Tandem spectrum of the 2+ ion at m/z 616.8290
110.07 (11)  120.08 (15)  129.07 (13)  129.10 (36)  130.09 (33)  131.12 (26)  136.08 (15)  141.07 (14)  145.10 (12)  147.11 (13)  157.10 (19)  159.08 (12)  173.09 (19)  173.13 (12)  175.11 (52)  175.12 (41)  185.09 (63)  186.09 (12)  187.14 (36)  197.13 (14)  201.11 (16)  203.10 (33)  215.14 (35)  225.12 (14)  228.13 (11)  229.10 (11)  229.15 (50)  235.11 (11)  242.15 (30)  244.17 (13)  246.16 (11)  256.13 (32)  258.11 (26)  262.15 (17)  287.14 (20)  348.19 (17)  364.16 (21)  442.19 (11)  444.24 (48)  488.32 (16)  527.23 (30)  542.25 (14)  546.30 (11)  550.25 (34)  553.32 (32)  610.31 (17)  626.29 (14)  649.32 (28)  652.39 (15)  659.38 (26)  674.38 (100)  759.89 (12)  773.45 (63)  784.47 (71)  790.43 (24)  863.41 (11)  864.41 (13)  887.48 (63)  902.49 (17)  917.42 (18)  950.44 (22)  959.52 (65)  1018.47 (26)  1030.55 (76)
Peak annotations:
175.12: y1+
488.32: y4+
674.38: y6+
773.45: y7+
902.49: y8+
959.52: y9+
1030.55: y10+
203.10: b2+
185.09: b2-H2O+
256.13: b3-H2O+
442.19: b5-H2O+
175.11: a2+
258.11: int AGE
Top candidate: TTAGEVGEVLTR
ID confidence: 0.99
Modifications: none | Chemical formula: C51H89N15O20 | Precursor mass error: +2.1 ppm | Bond coverage: 7 of 11 | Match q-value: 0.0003 | Protein match: Zinc finger, C2HC5-type (A0A0F7SH69) | Protein positions: 569-580 | Taxon: Phaffia rhodozyma | Residues whose order the peaks leave open: G7-E8, V9-T11

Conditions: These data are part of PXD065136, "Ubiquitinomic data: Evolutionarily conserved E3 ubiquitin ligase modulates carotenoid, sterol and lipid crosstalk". Sample species: Phaffia rhodozyma. Experimental condition: strain: CBS 6938; genotype: wild type; material: cells; time: 12 h culture; extract: K-ε-GG ubiquitin remnant peptide enrichment. Proteins were subjected to digestion with trypsin. Note that the data were acquired on Q Exactive HF-X with HCD fragmentation.